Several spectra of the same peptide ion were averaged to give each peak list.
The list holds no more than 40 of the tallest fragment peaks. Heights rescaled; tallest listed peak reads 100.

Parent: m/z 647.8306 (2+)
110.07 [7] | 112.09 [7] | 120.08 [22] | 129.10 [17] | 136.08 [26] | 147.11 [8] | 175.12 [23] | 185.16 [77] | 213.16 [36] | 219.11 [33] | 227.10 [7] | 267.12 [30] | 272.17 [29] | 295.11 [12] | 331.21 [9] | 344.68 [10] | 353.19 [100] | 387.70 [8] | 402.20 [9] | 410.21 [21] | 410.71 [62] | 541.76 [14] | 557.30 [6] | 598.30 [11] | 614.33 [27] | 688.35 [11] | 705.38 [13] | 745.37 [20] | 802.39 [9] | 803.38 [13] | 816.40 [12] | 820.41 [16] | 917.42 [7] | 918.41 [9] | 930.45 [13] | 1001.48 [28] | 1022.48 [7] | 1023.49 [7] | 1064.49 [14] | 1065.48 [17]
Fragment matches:
y1: 175.12
y2: 272.17
y5: 705.38
y5²⁺: 353.19
y6: 820.41
y6²⁺: 410.71
y8²⁺: 541.76
y9²⁺: 598.30
b2: 213.16
b8: 1023.49
y5-NH3: 688.35
y5-NH3²⁺: 344.68
y6-NH3: 803.38
y6-NH3²⁺: 402.20
y7-H2O: 917.42
y7-NH3: 918.41
y8-H2O: 1064.49
y8-NH3: 1065.48
a2: 185.16
imm. R-NH3: 112.09
imm. F: 120.08
imm. Y: 136.08
Likeliest peptide: VIFDN[Deamidated]NYRPR (confidence 0.99)
Modifications: deamidation on N5 | Monoisotopic mass: 1293.6466 Da | Protein: 2-dehydro-3-deoxygluconokinase (kdgK, P37647) | Species: Escherichia coli | Residues whose order the peaks leave open: F3-D4, N6-R8

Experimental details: The sample analysed here came from Escherichia coli. How were the ions fragmented? By HCD.